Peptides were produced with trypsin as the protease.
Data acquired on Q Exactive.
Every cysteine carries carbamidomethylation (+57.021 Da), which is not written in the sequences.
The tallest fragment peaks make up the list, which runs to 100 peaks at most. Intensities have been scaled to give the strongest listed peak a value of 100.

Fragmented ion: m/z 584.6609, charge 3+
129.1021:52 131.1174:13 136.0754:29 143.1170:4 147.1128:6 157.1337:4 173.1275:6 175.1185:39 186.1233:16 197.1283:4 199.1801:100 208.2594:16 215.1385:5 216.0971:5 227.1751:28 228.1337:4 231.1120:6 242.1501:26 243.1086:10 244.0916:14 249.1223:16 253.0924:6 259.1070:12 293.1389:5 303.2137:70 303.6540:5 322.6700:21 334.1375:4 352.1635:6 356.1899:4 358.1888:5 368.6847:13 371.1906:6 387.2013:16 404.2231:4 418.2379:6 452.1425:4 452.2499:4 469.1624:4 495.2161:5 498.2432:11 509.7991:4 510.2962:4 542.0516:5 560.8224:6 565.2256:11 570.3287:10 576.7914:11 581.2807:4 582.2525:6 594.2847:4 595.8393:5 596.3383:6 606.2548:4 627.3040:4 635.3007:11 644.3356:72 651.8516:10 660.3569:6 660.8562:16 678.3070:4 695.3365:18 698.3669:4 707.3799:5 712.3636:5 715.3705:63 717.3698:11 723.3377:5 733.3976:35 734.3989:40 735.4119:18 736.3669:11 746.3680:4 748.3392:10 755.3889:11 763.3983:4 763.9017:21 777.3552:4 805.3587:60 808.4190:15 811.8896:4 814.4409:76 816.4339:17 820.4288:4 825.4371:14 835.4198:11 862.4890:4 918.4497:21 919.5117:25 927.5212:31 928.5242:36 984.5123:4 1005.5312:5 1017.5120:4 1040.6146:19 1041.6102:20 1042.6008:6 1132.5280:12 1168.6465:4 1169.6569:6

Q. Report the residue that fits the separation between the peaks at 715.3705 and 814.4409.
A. Measured gap 99.0704 versus residue mass 99.0684: a match to valine (V).

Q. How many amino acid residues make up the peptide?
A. 16 residues.

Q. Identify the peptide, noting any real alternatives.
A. LLNENGALIVAPEDKR
Assignment confidence: high

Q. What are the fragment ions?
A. y_1 at 175.1185 | a_2 at 199.1801 | internal NE-CO at 216.0971 | b_2 at 227.1751 | internal LN at 228.1337 | internal GAL at 242.1501 | internal NGA at 243.1086 | internal NE at 244.0916 | y_2 at 303.2137 | y_5++ at 322.6700 | internal NGAL at 356.1899 | y_6++ at 358.1888 | y_3 at 418.2379 | b_4-H2O at 452.2499 | y_5-NH3 at 627.3040 | y_5 at 644.3356 | b_7-NH3 at 695.3365 | b_7 at 712.3636 | y_6 at 715.3705 | y_14++ at 763.3983 | b_8-NH3 at 808.4190 | y_7 at 814.4409 | b_8 at 825.4371 | y_8 at 927.5212 | y_9 at 1040.6146 | y_9 iso1 at 1041.6102 | y_11 at 1168.6465

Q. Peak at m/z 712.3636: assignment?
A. The signal at m/z 712.3636 corresponds to b_7, namely the first 7 residues (LLNENGA), charge 1+.

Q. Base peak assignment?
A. m/z 199.1801 is identified as a_2, representing the first 2 residues (LL), charge 1+, minus CO.

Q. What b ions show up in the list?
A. b2, b7 and b8.